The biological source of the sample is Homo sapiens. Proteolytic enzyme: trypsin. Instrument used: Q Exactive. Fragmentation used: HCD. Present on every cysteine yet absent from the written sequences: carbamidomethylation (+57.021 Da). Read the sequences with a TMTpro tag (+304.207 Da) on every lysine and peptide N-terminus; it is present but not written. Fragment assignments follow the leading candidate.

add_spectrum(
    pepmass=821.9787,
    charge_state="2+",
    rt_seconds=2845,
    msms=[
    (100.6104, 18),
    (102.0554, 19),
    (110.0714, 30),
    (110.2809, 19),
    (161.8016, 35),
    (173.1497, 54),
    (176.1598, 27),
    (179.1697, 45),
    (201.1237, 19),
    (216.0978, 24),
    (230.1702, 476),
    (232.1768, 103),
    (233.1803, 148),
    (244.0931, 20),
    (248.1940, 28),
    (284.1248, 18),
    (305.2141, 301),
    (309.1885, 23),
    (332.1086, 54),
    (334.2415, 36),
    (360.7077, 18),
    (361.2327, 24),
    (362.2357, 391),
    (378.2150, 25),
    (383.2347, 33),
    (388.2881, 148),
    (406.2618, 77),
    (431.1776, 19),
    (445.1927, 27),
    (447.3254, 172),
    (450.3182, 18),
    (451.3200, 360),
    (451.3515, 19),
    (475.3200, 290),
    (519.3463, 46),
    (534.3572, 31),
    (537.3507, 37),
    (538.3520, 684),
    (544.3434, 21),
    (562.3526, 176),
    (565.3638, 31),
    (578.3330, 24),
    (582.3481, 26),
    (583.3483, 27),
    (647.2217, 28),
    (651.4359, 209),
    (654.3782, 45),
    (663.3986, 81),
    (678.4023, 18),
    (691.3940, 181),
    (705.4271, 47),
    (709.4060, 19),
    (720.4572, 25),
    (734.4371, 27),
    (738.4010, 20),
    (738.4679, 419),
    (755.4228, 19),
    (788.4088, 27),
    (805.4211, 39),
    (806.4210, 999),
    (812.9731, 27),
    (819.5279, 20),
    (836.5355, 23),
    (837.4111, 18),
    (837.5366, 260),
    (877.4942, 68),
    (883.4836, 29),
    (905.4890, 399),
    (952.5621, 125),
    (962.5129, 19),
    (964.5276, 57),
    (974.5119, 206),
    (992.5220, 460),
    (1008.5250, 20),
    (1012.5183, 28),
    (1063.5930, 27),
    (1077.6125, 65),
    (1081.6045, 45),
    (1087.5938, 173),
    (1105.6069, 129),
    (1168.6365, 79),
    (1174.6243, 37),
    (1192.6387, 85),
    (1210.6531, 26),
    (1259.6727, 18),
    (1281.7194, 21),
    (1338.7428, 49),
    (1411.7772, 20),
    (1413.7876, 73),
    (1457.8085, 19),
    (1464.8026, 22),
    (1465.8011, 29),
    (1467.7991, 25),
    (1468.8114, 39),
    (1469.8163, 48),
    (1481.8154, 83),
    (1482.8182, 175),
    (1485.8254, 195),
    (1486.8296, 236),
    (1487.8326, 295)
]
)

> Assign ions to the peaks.
mz,ion
451.3200,y_1
538.3520,y_2
651.4359,y_3
738.4679,y_4
837.5366,y_5
952.5621,y_6
1081.6045,y_7
1168.6365,y_8
1281.7194,y_9
362.2357,b_1
475.3200,b_2
562.3526,b_3
691.3940,b_4
806.4210,b_5
905.4890,b_6
992.5220,b_7
1105.6069,b_8
1192.6387,b_9
720.4572,y_4-H2O
819.5279,y_5-H2O
1063.5930,y_7-H2O
544.3434,b_3-H2O
788.4088,b_5-H2O
974.5119,b_7-H2O
1087.5938,b_8-H2O
1174.6243,b_9-H2O
334.2415,a_1
447.3254,a_2
534.3572,a_3
663.3986,a_4
877.4942,a_6
964.5276,a_7
1077.6125,a_8
812.9731,parent-H2O++
201.1237,internal LS
332.1086,internal SED
431.1776,internal SEDV
445.1927,internal LSED
102.0554,Imm-E
305.2141,intact tag

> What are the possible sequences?
GLSEDVSISK, near certain